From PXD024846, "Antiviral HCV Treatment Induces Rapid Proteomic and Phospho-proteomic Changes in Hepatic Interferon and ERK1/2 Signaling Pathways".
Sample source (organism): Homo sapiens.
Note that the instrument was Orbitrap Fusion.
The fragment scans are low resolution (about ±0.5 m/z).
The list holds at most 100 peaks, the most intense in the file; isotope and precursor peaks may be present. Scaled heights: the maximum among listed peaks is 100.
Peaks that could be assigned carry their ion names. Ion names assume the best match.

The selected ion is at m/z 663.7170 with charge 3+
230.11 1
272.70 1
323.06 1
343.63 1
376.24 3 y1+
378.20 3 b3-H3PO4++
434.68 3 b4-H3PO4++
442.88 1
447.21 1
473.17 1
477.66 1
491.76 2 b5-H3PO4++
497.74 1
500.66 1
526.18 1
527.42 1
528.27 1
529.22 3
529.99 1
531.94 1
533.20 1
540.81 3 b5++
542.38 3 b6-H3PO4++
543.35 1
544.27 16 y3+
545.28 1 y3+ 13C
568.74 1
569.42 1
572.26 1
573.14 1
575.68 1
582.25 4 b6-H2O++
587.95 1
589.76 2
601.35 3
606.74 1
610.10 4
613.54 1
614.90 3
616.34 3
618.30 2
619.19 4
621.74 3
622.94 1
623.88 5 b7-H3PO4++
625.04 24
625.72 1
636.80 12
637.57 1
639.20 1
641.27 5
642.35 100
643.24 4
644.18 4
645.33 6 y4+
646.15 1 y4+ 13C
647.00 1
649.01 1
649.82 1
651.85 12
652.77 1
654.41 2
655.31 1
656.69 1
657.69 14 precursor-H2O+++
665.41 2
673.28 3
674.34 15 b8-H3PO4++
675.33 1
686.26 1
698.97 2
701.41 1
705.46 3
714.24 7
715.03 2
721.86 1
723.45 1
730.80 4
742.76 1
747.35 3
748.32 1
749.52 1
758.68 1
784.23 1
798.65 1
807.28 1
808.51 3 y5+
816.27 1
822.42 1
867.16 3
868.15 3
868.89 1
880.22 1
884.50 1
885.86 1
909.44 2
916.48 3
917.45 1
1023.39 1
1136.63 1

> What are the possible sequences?
(tmt)-K(tmt)VS(ph)LNTYTPAK(tmt) (secure)